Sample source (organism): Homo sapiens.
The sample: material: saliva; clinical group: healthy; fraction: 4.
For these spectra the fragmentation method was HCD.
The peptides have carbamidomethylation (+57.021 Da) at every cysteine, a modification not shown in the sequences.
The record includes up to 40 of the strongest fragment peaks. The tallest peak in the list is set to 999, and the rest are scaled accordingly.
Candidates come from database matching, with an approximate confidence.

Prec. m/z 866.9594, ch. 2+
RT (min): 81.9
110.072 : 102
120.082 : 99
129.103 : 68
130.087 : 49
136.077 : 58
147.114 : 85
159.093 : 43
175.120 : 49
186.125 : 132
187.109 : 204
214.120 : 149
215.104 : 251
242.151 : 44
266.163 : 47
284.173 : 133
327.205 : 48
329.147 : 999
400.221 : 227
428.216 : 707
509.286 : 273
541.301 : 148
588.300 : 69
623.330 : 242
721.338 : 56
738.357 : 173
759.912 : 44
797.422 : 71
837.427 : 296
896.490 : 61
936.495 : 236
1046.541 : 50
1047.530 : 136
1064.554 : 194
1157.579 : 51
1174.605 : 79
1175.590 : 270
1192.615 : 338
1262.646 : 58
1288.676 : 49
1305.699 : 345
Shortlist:
1. DVNVIQQVVDNPQHK (confident)
Error: +8.0 ppm | Cleavages seen: 12 of 14 | Precursor neutral mass: 1731.904 Da | Stretches of unproven order: D1-V2, P12-Q13
Fragment ions: 147.11 [y1], 284.17 [y2], 509.29 [y4], 623.33 [y5], 738.36 [y6], 837.43 [y7], 936.50 [y8], 1064.55 [y9], 1192.62 [y10], 1305.70 [y11], 759.91 [y13++], 215.10 [b2], 329.15 [b3], 428.22 [b4], 541.30 [b5], 797.42 [b7], 896.49 [b8], 129.10 [y1-H2O], 130.09 [y1-NH3], 266.16 [y2-H2O], 1046.54 [y9-H2O], 1047.53 [y9-NH3], 1174.61 [y10-H2O], 1175.59 [y10-NH3], 588.30 [y10-NH3++], 1288.68 [y11-NH3], 187.11 [a2], 400.22 [a4], 186.13 [int. VN-CO], 214.12 [int. VN], 242.15 [int. IQ], 327.21 [int. NVI], 110.07 [H immonium]